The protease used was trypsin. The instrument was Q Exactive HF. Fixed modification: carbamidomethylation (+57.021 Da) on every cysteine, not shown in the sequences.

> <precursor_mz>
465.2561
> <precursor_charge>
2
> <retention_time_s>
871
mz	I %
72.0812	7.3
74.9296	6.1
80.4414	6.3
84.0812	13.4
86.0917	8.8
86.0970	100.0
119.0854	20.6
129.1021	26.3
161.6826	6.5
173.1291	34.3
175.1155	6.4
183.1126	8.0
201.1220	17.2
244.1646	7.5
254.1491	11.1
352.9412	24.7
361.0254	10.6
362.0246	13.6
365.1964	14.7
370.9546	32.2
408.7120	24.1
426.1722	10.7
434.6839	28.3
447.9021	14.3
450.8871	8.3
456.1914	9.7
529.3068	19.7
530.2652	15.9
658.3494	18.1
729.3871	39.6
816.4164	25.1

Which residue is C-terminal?
It is lysine (K).

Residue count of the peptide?
8 residues.

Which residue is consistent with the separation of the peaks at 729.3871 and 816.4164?
Taking the difference yields 87.0293, in agreement with serine (S), residue mass 87.0320.

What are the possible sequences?
LSAEERPK
Probability correct: 99%
Competing matches: nothing close

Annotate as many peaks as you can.
84.0812 [imm(K-NH3)], 86.0970 [imm(L/I)], 129.1021 [y1-H2O], 173.1291 [a2], 183.1126 [b2-H2O], 201.1220 [b2], 244.1646 [y2], 254.1491 [b3-H2O], 365.1964 [y6++], 408.7120 [y7++], 529.3068 [y4], 658.3494 [y5], 729.3871 [y6], 816.4164 [y7]

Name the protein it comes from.
Phenylalanine--tRNA ligase alpha subunit (pheS, A0ABN3ZGE0), residues 49 to 56.